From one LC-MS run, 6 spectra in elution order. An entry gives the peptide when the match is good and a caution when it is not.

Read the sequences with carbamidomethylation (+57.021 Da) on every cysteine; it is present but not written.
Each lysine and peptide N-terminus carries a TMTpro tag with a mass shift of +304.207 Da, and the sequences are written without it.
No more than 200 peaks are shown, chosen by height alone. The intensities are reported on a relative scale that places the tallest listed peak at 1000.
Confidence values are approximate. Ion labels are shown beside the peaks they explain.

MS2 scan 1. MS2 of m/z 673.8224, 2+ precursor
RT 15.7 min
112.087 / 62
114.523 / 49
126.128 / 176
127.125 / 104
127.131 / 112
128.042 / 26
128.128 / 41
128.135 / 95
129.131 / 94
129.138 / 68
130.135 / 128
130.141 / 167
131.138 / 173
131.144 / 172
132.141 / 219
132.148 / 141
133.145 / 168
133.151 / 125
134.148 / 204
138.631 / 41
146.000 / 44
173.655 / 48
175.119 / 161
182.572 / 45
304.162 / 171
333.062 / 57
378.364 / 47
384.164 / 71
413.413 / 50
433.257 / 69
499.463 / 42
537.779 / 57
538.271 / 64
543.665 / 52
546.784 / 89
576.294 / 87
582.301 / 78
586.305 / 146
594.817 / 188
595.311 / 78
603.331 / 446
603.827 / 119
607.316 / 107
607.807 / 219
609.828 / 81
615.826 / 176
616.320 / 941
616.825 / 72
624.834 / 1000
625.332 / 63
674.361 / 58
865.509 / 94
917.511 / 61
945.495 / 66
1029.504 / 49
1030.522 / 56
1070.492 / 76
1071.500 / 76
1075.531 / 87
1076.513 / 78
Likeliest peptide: unassigned
Neutral mass: 1345.630 Da

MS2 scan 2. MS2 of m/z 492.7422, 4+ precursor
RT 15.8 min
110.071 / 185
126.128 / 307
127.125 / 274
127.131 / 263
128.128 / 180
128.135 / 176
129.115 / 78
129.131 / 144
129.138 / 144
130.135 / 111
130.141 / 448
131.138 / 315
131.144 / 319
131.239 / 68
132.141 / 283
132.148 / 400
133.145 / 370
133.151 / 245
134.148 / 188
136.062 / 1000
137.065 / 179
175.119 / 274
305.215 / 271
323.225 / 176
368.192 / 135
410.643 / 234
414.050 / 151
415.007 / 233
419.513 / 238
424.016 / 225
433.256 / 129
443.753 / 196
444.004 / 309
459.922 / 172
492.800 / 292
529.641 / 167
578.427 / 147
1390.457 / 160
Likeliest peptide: no peptide assigned
Neutral mass: 1966.940 Da

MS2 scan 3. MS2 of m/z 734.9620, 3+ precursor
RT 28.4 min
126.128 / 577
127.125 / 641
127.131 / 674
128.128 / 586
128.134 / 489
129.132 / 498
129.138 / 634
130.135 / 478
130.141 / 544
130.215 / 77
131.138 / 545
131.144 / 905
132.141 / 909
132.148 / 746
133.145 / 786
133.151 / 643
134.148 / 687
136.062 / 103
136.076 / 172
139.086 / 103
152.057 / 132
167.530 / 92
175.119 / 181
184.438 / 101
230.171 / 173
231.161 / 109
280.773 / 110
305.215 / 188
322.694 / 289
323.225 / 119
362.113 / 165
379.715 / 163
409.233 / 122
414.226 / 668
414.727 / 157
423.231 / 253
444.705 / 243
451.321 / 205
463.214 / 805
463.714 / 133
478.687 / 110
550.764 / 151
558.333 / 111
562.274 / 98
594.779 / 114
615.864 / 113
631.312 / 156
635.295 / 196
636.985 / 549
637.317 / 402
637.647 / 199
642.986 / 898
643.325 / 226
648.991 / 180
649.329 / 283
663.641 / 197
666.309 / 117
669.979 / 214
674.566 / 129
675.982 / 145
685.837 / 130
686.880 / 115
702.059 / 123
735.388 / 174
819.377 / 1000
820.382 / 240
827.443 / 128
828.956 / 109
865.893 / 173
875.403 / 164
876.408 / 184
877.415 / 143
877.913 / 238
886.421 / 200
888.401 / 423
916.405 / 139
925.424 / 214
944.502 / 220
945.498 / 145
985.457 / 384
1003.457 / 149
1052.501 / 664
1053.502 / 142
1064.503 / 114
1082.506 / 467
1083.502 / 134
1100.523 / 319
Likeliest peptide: unknown
Neutral mass: 2201.864 Da

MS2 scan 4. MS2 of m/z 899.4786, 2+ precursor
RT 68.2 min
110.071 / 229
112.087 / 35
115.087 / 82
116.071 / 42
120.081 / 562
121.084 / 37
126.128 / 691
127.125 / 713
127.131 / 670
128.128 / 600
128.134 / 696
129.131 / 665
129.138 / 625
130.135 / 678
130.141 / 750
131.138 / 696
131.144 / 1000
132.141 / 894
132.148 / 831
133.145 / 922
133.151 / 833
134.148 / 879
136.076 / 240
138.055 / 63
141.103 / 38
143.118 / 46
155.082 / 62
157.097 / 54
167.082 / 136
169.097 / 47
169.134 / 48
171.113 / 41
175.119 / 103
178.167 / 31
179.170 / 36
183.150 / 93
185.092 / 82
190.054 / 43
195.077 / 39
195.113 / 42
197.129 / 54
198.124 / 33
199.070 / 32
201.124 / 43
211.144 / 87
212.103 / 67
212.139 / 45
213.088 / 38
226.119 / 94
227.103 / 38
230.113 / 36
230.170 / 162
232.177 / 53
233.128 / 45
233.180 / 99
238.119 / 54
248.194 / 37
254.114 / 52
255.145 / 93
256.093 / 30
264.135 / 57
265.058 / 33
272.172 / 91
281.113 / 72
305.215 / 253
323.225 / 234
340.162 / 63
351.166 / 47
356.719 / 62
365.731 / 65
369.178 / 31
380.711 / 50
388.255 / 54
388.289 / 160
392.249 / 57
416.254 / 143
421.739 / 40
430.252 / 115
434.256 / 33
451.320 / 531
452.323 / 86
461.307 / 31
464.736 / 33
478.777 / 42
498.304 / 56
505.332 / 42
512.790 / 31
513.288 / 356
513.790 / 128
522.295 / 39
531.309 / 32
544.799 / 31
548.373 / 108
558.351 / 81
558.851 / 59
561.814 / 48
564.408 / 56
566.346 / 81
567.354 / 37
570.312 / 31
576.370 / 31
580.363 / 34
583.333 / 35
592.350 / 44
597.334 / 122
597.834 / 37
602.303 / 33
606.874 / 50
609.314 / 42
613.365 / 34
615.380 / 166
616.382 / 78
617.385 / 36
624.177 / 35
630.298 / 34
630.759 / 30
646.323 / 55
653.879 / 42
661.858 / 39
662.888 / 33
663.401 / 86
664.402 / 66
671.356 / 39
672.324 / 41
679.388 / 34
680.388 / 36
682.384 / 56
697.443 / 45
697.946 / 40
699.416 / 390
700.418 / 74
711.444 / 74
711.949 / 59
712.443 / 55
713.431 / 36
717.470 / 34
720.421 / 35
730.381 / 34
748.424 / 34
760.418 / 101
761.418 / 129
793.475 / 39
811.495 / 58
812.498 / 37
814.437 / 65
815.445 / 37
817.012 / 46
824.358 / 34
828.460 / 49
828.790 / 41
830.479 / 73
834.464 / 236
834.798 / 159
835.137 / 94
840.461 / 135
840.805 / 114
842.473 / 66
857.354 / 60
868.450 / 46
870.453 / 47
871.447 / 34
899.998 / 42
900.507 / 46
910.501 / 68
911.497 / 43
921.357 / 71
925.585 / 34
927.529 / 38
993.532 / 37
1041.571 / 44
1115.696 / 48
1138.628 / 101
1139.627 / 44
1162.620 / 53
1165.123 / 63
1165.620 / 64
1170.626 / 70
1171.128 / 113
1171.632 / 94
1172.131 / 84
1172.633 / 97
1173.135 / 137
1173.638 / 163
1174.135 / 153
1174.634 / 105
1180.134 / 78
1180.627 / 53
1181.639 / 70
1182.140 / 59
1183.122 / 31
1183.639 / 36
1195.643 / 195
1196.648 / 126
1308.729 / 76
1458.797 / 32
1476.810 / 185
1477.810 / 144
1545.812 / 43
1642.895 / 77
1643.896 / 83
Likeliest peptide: no confident match
Neutral mass: 1796.943 Da

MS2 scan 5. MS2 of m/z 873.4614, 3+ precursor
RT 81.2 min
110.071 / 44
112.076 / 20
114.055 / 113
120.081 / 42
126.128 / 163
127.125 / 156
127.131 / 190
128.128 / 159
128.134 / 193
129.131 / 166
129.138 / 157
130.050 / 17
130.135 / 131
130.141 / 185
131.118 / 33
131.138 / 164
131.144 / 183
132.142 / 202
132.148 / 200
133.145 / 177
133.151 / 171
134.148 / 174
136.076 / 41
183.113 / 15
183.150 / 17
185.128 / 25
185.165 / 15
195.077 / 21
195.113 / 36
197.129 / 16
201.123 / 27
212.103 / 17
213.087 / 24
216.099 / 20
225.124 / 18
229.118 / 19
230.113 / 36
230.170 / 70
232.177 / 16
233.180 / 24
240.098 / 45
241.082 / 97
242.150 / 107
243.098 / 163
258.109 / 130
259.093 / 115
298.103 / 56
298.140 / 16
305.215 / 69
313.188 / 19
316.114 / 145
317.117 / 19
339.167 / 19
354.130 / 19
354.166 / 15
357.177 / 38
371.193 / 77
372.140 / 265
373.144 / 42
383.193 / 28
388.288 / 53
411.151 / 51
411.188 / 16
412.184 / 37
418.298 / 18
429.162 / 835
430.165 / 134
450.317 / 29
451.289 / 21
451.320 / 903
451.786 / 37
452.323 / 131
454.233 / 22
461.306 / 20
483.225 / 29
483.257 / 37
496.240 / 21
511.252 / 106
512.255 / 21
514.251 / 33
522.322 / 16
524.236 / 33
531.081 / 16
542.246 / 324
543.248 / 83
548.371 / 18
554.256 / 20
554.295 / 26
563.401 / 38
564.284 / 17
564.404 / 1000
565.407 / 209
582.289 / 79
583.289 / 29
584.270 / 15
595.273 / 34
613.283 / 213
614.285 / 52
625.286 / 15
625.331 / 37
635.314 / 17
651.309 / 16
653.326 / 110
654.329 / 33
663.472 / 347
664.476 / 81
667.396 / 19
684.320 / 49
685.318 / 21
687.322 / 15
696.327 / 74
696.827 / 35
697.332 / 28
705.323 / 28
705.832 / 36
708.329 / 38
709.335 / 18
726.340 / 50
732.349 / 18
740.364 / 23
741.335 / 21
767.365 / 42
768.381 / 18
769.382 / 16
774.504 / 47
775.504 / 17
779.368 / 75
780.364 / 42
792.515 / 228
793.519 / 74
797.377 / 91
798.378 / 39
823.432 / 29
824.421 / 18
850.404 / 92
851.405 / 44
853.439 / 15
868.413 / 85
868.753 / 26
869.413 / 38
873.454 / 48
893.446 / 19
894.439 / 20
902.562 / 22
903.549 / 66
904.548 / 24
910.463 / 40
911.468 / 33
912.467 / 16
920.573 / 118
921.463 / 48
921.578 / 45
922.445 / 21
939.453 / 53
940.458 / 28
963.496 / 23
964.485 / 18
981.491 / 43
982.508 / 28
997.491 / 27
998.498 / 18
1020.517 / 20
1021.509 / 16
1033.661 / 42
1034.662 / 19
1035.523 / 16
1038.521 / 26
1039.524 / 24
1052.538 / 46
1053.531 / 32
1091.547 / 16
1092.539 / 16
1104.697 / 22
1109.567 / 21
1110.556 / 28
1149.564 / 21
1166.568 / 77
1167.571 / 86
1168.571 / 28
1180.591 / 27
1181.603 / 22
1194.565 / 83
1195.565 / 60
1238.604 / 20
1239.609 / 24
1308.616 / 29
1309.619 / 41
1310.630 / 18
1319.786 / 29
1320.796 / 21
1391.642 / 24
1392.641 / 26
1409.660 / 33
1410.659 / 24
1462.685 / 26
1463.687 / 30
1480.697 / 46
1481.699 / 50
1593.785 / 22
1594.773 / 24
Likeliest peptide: not identified
Neutral mass: 2617.362 Da

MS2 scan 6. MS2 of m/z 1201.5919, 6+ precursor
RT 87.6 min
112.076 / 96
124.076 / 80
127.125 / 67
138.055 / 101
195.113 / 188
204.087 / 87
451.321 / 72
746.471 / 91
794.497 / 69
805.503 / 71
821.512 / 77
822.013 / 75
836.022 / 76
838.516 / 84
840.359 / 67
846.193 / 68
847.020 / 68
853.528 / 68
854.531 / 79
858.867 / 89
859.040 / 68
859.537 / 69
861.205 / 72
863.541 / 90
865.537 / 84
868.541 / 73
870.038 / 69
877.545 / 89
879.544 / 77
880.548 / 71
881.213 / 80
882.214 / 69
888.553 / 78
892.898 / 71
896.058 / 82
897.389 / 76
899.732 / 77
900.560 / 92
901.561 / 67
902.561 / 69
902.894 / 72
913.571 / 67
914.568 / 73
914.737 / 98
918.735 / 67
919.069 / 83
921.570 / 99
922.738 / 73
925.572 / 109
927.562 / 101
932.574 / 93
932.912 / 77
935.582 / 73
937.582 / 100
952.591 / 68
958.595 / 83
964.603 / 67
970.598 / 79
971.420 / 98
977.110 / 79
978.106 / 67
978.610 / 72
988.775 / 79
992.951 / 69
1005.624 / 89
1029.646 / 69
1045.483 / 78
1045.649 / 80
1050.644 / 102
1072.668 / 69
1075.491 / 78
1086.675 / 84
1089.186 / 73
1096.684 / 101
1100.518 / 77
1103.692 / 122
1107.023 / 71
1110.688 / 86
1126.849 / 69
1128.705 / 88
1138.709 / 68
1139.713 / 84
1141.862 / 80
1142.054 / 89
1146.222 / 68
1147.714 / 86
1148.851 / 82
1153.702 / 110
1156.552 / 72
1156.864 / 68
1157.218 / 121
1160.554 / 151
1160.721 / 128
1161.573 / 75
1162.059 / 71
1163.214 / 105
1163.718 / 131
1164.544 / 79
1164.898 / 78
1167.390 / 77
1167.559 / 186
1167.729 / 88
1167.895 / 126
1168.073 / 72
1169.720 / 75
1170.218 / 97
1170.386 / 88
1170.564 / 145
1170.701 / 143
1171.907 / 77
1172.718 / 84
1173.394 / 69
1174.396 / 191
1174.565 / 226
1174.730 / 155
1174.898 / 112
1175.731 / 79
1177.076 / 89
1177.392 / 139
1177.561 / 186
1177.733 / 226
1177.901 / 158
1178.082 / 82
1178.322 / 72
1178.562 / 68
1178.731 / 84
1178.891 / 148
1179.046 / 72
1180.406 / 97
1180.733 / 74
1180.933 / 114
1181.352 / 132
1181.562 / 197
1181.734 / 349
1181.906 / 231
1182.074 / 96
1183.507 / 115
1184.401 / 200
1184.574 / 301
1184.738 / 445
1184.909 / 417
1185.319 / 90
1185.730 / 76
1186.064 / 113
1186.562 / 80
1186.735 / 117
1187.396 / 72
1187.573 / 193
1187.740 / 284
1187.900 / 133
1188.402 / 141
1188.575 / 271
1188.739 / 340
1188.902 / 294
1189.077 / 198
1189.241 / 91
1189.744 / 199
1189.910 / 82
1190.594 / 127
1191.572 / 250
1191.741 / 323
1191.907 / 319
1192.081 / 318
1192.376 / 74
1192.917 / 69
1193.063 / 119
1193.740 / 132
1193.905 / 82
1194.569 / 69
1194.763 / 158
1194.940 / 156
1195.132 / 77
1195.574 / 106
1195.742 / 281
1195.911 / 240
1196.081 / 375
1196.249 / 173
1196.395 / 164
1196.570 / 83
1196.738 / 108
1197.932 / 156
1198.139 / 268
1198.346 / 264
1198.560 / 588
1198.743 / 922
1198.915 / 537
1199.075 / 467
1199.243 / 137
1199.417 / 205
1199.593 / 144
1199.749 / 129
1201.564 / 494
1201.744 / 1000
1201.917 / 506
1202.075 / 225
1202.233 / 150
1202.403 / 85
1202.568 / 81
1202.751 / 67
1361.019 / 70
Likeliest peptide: not identified
Neutral mass: 7203.508 Da

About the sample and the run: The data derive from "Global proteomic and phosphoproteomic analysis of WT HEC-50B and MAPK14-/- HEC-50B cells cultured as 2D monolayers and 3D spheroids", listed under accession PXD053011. Sample species: Homo sapiens. The study asks how 3D spheroid culture, which mimics malignant peritoneal effusion, changes the proteome and phosphoproteome of high grade endometrial carcinoma cells, and whether the kinase MAPK14 (p38a) is needed for these changes. Wild type and MAPK14 knockout HEC-50B cells were grown as 2D monolayers or 3D spheroids for 12 days in biological triplicate, then TMTpro 16plex labelled and pooled. These runs are the phosphopeptide-enriched fractions of the pooled plex. Protease used: trypsin. Precursors were fragmented using HCD; instrument: Orbitrap Exploris 480.